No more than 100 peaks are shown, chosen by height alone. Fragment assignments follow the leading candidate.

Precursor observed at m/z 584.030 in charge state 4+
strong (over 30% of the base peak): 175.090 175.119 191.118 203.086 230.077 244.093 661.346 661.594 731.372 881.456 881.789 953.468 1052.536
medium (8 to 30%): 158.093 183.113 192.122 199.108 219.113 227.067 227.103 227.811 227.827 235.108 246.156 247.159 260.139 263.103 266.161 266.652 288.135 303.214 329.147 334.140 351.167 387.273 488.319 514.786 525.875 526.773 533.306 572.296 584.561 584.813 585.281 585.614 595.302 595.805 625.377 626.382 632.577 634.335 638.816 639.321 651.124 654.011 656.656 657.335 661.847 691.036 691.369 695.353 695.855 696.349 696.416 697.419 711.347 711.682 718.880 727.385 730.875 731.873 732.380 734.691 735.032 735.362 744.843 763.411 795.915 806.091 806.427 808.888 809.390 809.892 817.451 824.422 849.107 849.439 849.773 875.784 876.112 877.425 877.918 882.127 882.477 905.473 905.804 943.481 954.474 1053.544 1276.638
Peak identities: y1 +R at 175.12, y3 +LV at 387.27, y4 +T at 488.32, y5 +H at 625.38, y6 +A at 696.42, y9^2+ +FGQ at 514.79, y10^2+ +D at 572.30, y13^2+ +DDD at 744.84, y14^2+ +K at 808.89, y15^2+ +H at 877.43, y17^3+ +TL at 656.66, y19^3+ +AY at 734.69, b2 +MA at 203.09, y1-NH3 at 158.09, a2 at 175.09, y5 isotope at 626.38, y6 isotope at 697.42, y19^3+ isotope at 735.03, y19^3+ 2nd isotope at 735.36, y14^2+ isotope at 809.39, y14^2+ 2nd isotope at 809.89
Plausible peptides: {"MAYTLHKDDDDFGQAHTLVR": "very high"}
Modifications: none
Elemental formula: C101H153N29O33S
Share of listed intensity explained: 18%
Bond coverage: 13 of 19
Residues whose order the peaks leave open: T4-L5, F12-Q14, L18-V19

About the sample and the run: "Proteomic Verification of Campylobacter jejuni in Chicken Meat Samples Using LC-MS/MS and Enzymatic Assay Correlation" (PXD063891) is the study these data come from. Bacterial colonies isolated from retail chicken meat, screened with a chromogenic hippuricase assay for Campylobacter jejuni, were analysed by shotgun proteomics to verify species identity. Isolates with both positive and negative enzymatic results were included. The sample: material: bacterial colonies isolated from retail chicken meat; medium: selective agar, microaerobic, 37 °C; extract: whole-cell lysate, in-gel trypsin digest. Enzyme used for proteolysis: trypsin. What were the spectra measured on? Orbitrap Exploris 240.